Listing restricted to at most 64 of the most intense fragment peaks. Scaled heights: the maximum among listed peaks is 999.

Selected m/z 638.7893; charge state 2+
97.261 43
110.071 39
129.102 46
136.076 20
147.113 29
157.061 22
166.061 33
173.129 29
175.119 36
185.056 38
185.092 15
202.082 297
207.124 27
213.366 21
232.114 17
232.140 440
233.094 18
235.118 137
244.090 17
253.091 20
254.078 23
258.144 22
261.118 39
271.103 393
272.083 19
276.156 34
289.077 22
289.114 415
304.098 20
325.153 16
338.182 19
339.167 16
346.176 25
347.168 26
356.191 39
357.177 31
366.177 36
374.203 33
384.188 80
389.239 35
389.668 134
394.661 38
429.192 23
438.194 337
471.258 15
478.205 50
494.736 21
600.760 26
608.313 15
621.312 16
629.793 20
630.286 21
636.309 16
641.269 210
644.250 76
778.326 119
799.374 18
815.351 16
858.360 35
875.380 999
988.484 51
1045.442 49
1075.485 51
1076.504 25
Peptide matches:
1. SNSLPHYMDGR (prob. 99%)
Formula: C53H81N17O18S | Matched intensity: 81% | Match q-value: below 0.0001 | Measured neutral mass: 1275.564 Da
Peaks accounted for: y7 (875.380) | y2 (232.140) | b3 (289.114) | b3-H2O (271.103) | y7++ (438.194) | b2 (202.082) | y5 (641.269) | internal PH (235.118) | y6++ (389.668) | y6 (778.326) | b4-H2O (384.188) | internal PHYMD (644.250) | y4 (478.205) | b9 (1045.442) | H immonium (110.071) | a3 (261.118) | b2-NH3 (185.056) | y1 (175.119) | y7-NH3 (858.360) | internal PH-CO (207.124) | y3 (347.168) | y7-H2O++ (429.192) | y8++ (494.736) | internal MDG (304.098) | Y immonium (136.076) | b7 (799.374) | b6 (636.309) | a6 (608.313)

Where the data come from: Source organism: Maribacter sp. MAR_2009_72. Sample details: strain: MAR_2009_72 (DSM 29384); material: cells; medium: HaHa_100V with 0.3 g/L casamino acids; treatment: galactose; dose: 2 g/L; time: harvest at OD600 0.25. The digestion used trypsin. Measured on Q Exactive HF (HCD).